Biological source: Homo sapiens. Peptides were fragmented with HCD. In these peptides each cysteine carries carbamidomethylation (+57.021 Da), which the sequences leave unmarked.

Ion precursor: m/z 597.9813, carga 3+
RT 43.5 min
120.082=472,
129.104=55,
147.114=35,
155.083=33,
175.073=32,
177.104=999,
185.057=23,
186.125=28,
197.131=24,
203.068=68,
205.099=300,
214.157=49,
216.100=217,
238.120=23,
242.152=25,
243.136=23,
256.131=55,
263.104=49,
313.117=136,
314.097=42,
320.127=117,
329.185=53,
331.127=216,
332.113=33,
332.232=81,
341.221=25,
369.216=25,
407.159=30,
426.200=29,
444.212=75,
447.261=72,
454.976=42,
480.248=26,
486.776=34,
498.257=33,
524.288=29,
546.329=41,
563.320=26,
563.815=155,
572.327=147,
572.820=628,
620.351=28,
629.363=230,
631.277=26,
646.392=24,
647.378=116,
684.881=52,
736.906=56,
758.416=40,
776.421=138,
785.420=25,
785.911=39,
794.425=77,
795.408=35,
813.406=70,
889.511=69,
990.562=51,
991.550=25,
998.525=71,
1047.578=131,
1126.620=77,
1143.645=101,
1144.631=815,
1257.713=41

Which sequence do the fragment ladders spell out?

A precursor at m/z 597.9813 with charge 3+ means a neutral mass of 1790.922 Da.

From the C-terminus, the y series, with water plus one proton (19.018) as its origin:
y1 147.114: +128.096 = K
y3 332.232: +185.118 = possibly G + K
y4 447.261: +115.029 = perhaps D
y5 546.329: +99.068 = V
y6 647.378: +101.049 = T
y7 776.421: +129.043 = E
y8 889.511: +113.090 = L/I
y9 990.562: +101.051 = T
y10 1047.578: +57.016 = G
y11 1144.631: +97.053 = P
y12 1257.713: +113.082 = L/I
Remaining mass between the last y ion and MH+: 534.22 = a stretch that the mass alone does not identify

Here is the b series, read from the N-terminus and starting from a proton (1.007):
b2 205.099: +204.092 = possibly F + G
b3 320.127: +115.028 = D
b4 407.159: +87.032 = S

Across the two ladders, b 407.159 to the complement of y 1257.713: 128.06 = Q

Together the steps give [204.092 Da]DSQLPGTLETV[115.029 Da][185.118 Da]K, with each open stretch written as its mass. L is written for L/I.

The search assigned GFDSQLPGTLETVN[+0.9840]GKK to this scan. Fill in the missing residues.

GF accounts for the 204.092 gap (calc. 204.090).
N[+0.9840] accounts for the 115.029 gap (calc. 115.027).
GK accounts for the 185.118 gap (calc. 185.116).
Peptide mass: 1790.905 Da (calculated).

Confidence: very high, 99%
What each peak is:
- 120.082: F immonium
- 129.104: y1-H2O+
- 147.114: y1+
- 155.083: PG internal
- 175.073: DS-CO internal
- 177.104: a2+
- 185.057: DS-H2O internal
- 186.125: GK internal
- 203.068: DS internal
- 205.099: b2+
- 214.157: QL-CO internal
- 216.100: SQ internal
- 238.120: PGT-H2O internal
- 242.152: QL internal
- 243.136: LE internal
- 256.131: PGT internal
- 263.104: FD internal
- 313.117: DSQ-H2O internal
- 320.127: b3+
- 329.185: SQL internal
- 331.127: DSQ internal
- 332.232: y3+
- 369.216: LPGT internal
- 407.159: b4+
- 444.212: DSQL internal
- 447.261: y4+
- 486.776: y9-H2O++
- 498.257: PGTLE internal
- 524.288: y10++
- 546.329: y5+
- 563.815: y11-H2O++
- 572.820: y11++
- 620.351: y12-H2O++
- 629.363: y12++
- 631.277: b6-NH3+
- 647.378: y6+
- 684.881: y13-NH3++
- 736.906: y14++
- 758.416: y7-H2O+
- 776.421: y7+
- 785.420: y15-H2O++
- 785.911: y15-NH3++
- 794.425: y15++
- 889.511: y8+
- 990.562: y9+
- 1047.578: y10+
- 1126.620: y11-H2O+
- 1144.631: y11+
- 1257.713: y12+